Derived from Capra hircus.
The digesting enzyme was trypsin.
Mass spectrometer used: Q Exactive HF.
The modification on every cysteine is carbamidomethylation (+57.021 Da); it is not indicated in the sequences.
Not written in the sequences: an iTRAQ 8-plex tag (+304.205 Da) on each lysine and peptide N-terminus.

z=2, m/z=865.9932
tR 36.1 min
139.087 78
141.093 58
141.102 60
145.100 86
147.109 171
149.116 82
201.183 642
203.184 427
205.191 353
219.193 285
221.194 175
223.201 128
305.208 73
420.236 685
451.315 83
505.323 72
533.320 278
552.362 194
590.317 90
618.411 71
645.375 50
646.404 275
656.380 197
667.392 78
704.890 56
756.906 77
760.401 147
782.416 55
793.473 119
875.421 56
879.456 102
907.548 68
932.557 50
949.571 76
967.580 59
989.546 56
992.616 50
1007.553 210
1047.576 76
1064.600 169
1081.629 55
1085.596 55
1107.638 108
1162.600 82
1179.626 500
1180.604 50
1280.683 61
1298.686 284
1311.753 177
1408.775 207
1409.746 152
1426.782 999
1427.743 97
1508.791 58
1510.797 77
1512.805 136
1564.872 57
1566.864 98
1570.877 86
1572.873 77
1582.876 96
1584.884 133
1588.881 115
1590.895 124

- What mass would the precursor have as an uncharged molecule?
  1729.972 Da, the result of (m/z minus 1.00728) times 2.

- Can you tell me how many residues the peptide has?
  It has 9 residues.

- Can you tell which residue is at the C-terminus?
  Lysine, K.

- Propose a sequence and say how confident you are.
  1. DLLFRDDTK - 99%

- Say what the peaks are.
  420.24 (b1), 451.32 (y1), 505.32 (a2), 533.32 (b2), 552.36 (y2), 590.32 (b7++), 618.41 (a3), 646.40 (b3), 656.38 (y8++), 667.39 (y3), 782.42 (y4), 793.47 (b4), 932.56 (b5-NH3), 949.57 (b5), 1047.58 (b6-NH3), 1064.60 (b6), 1085.60 (y6), 1162.60 (b7-NH3), 1179.63 (b7), 1280.68 (b8), 1311.75 (y8)

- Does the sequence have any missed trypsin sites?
  1 altogether: after R5.